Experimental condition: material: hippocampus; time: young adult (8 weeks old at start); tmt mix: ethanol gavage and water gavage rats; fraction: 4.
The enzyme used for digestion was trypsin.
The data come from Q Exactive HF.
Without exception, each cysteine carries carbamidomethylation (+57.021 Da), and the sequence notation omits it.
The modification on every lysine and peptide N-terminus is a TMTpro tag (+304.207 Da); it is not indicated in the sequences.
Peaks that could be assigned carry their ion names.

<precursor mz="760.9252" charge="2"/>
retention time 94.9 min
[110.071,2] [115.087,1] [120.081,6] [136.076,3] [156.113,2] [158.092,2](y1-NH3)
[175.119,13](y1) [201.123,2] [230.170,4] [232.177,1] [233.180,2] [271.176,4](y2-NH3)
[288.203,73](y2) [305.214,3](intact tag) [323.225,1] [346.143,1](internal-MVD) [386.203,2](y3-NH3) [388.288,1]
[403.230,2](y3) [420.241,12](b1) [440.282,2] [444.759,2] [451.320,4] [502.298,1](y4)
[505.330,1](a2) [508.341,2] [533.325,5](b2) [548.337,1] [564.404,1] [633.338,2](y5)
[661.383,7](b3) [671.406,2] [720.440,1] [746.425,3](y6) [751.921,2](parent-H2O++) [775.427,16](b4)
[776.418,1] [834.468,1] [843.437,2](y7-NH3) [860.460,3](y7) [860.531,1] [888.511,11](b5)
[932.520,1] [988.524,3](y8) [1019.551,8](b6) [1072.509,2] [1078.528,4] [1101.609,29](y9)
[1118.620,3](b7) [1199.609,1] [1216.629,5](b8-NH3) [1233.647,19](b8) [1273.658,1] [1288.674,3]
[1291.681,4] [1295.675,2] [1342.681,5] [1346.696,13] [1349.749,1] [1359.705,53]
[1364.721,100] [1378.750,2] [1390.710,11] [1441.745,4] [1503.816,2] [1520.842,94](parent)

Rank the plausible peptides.
DLQNLMVDLR (confident)

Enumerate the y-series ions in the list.
y1, y2, y3, y4, y5, y6, y7, y8 and y9.